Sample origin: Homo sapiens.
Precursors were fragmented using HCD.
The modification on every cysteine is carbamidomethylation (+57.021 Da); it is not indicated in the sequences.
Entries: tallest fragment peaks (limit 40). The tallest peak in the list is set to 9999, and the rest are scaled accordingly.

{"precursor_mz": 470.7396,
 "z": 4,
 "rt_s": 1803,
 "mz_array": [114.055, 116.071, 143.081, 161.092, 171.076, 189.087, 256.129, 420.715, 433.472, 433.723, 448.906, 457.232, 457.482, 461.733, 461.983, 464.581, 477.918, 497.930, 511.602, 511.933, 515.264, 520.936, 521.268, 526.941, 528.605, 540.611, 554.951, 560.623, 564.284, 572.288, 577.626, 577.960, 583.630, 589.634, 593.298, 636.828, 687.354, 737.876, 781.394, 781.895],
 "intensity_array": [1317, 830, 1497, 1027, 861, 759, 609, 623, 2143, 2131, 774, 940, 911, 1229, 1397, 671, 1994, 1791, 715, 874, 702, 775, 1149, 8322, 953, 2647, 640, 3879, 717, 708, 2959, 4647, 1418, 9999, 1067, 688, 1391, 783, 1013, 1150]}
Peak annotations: 497.930 = y13(3+) | 526.941 = y14(3+) +S | 560.623 = y15(3+) +T | 589.634 = y16(3+) +S | 114.055 = b1 +[+42.0106]-A | 572.288 = b16(3+) | 636.828 = y11-17(2+) | 687.354 = y12-17(2+) | 737.876 = y13-17(2+) | 781.394 = y14-17(2+) | 161.092 = int(ST-28) | 171.076 = int(ST-18) | 189.087 = int(ST) | 781.895 = y14-17(2+) 13C
Leading candidate: [+42.0106]-ASTSTTIRSHSSSRRGF
Assignment confidence: 85%
Modified residues: acetylation on the N-terminus; Formula: C76H126N28O28; Explained intensity: 49%; Bond coverage: 5 of 16; Measured neutral mass: 1878.929 Da; Residues the ladder does not order: T5-G16